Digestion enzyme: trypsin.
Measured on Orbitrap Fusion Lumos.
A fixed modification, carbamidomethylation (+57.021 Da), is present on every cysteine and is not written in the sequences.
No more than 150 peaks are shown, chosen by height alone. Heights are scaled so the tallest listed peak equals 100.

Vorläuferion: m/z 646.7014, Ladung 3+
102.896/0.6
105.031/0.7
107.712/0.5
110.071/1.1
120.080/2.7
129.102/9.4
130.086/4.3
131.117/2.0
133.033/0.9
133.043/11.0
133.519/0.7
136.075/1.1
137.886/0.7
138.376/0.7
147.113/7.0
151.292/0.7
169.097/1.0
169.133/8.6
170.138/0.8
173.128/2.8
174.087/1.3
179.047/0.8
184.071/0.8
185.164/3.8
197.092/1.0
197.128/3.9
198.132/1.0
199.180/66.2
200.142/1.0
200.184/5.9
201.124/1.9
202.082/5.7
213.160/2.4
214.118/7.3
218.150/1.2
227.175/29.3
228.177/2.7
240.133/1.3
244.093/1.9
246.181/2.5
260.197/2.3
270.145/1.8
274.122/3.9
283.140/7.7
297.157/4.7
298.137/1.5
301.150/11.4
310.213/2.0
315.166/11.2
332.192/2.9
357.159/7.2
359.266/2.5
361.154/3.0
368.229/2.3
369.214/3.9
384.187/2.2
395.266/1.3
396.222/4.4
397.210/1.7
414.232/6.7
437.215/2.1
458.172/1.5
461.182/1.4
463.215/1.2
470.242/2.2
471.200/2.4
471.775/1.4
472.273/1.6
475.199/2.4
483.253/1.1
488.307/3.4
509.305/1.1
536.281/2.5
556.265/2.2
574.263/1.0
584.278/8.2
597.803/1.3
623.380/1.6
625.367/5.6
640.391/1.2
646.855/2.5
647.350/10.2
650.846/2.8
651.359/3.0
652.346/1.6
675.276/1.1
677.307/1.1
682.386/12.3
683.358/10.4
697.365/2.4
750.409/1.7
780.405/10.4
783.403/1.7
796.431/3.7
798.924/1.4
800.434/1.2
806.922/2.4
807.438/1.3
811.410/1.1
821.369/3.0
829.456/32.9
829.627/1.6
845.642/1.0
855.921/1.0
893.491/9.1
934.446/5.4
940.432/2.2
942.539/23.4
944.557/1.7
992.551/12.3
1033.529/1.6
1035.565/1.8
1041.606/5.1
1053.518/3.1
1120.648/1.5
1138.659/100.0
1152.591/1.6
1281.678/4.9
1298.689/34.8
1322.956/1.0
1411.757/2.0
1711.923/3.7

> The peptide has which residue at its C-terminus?
Lysine, written K.

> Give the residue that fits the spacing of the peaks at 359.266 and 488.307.
That is a gap of 129.041, so it matches glutamate (E) (residue mass 129.043).

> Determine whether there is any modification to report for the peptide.
No, there is none to report.

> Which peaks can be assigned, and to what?
y1 +K (147.113); y2 +V (246.181); y3 +L (359.266); y4 +E (488.307); y5 +H (625.367); y6 +G (682.386); y7 +F (829.456); y8 +I (942.539); y8++ (471.775); y9 +V (1041.606); y10 +P (1138.659); y11 +C (1298.689); y14++ +NSL (806.922); y15 +V (1711.923); b2 +LI (227.175); b7 (800.434); y1-H2O (129.102); y1-NH3 (130.086); y10-H2O (1120.648); b5-H2O (509.305); b6-NH3 (623.380); b7-NH3 (783.403); a2 (199.180); internal PV-CO (169.133); internal SL-CO (173.128); internal NS-CO (174.087); internal NS-H2O (184.071); internal IV-CO (185.164); internal PV (197.128); internal SL (201.124); internal NS (202.082); internal IV (213.160); internal VN (214.118); internal LC (274.122); internal VNS-H2O (283.140); internal NSL-H2O (297.157); internal VNS (301.150); internal PVI (310.213); internal NSL (315.166); internal CPV (357.159); internal SLC (361.154); internal IVNS (414.232); internal GHEL (437.215); internal LCPV (470.242); internal FGHE (471.200); internal NSLC (475.199); internal PVIFGH (651.359); imm H (110.071); imm F (120.080); imm C(cam) (133.043); internal PV-CO M+1 (170.138); internal PV M+1 (198.132); a2 M+1 (200.184); b2 M+1 (228.177)

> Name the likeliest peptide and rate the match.
  LIVNSLCPVIFGHELVK | almost certain